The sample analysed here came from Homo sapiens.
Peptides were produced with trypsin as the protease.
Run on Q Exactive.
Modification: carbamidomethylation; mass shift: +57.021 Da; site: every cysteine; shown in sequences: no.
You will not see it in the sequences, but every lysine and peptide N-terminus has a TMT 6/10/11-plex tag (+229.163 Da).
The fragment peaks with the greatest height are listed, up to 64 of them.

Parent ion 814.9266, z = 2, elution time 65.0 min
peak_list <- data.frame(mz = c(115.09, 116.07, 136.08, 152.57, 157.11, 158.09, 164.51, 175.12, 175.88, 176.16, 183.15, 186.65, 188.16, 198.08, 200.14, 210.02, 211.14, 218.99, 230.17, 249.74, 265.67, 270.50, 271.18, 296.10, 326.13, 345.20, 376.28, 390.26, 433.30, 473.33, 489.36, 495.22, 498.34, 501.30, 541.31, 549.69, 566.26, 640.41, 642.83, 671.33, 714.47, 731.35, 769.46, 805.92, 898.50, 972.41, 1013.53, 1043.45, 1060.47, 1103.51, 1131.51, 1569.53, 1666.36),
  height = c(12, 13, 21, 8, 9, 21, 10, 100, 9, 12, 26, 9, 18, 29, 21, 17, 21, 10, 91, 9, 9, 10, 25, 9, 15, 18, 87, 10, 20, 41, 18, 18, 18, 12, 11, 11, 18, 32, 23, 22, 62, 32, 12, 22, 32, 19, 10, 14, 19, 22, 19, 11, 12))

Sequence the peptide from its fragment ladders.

Precursor: m/z 814.9266; charge: 2+; neutral mass: 1627.839 Da.

y series, C-terminal end first, starting from the mass of water plus a proton (19.018):
y1 175.12: +156.10 = R
y? 498.34: +323.22 = an unassigned stretch
y? 640.41: +142.07 = a gap consistent with A + A
y? 769.46: +129.05 = E
y? 898.50: +129.04 = E
y? 1013.53: +115.03 = D
Gap from the last y ion to MH+: 615.32 = an unassigned stretch

From a start of one proton (1.007), the b ions read from the N-terminal end:
b1 345.20: +344.19 = D with the terminal +229.16
b2 501.30: +156.10 = R
b4 731.35: +230.05 = a gap consistent with D + D
b? 1060.47: +329.12 = an unassigned stretch
b? 1131.51: +71.04 = A

Joining the ladders at b 501.30 and y 1013.53: 115.02 = D
Joining the ladders at b 1060.47 and y 640.41: 71.03 = A

That gives DRDDEEAA[323.22]R; these steps do not settle the rest.

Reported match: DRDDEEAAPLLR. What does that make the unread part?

323.22 Da is PLL, whose residues add up to 323.221.
The peptide's calculated mass is 1627.837 Da.

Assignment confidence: high, 99%
Identified fragments: {"y1": 175.12, "y4": 498.34, "y6": 640.41, "y7": 769.46, "y8": 898.50, "y9": 1013.53, "y11²⁺": 642.83, "b1": 345.20, "b2": 501.30, "b4": 731.35, "b6²⁺": 495.22, "b7": 1060.47, "b8": 1131.51, "b8²⁺": 566.26, "b10²⁺": 671.33, "y1-H2O": 157.11, "y1-NH3": 158.09, "y2-NH3": 271.18, "b6-NH3": 972.41, "b7-NH3": 1043.45, "a8": 1103.51, "parent-H2O²⁺": 805.92, "int(PL-CO)": 183.15, "int(PL)": 211.14, "intact tag": 230.17}